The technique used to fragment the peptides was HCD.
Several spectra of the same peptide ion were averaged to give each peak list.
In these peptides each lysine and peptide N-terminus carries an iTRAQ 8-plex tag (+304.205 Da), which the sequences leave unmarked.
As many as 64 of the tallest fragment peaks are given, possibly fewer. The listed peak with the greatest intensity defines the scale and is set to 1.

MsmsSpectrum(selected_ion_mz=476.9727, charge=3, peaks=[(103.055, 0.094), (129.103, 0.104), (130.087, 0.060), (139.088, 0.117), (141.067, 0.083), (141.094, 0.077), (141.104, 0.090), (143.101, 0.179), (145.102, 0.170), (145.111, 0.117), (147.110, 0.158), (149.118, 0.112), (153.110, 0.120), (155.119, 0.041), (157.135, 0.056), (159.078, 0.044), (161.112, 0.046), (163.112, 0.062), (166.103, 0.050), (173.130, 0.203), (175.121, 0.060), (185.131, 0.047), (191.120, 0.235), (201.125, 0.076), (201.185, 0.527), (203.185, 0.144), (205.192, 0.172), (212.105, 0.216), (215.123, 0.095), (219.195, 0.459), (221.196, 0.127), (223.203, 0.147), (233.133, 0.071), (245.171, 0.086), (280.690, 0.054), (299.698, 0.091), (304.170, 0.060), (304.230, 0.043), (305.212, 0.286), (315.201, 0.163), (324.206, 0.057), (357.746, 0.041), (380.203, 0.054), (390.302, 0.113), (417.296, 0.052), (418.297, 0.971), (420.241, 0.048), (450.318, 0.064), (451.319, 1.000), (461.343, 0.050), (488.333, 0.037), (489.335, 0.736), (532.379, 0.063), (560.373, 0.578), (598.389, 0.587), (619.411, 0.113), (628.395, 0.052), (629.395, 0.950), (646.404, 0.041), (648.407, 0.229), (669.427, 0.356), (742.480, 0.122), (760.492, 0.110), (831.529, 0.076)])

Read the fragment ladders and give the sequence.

The precursor ion (m/z 476.9727, charge 3+) has a neutral mass of 1427.896 Da.

y-ion series, C-terminus onward, starting at 19.018 (water plus a proton):
y1 451.319: +432.301 = K(+304.21)
y2 598.389: +147.070 = F
y3 669.427: +71.038 = A
Remaining mass between the last y ion and MH+: 759.48 = a gap of unknown composition

b ladder (N-terminus first), start = proton (1.007):
b1 418.297: +417.290 = L/I with the terminal +304.21
b2 489.335: +71.038 = A
b3 560.373: +71.038 = A
b5 760.492: +200.119 = a gap that may be L/I + S, or T + V (this step gives no order)
b6 831.529: +71.037 = A
From the final b ion to the full peptide (MH+, water subtracted): 579.36 = a gap that may be F + K(+304.21) (this step gives no order)

These singly charged ions give only part of the sequence: LAA<gap 200.119>AFK. L stands for leucine or isoleucine, which have the same mass.

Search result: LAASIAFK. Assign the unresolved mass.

Gap 200.119 -> SI (200.116)
Peptide mass: 1427.896 Da (calculated).

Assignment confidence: 99%
Explained peaks:
- int. AS-H2O, 141.067
- int. IA-CO, 157.135
- int. AS, 159.078
- int. SI-CO, 173.130
- int. IA, 185.131
- int. SI, 201.125
- y2²⁺, 299.698
- whole tag, 305.212
- a1, 390.302
- b1, 418.297
- y1, 451.319
- a2, 461.343
- b2, 489.335
- a3, 532.379
- b3, 560.373
- y2, 598.389
- b4-H2O, 629.395
- y3, 669.427
- b5-H2O, 742.480
- b5, 760.492
- b6, 831.529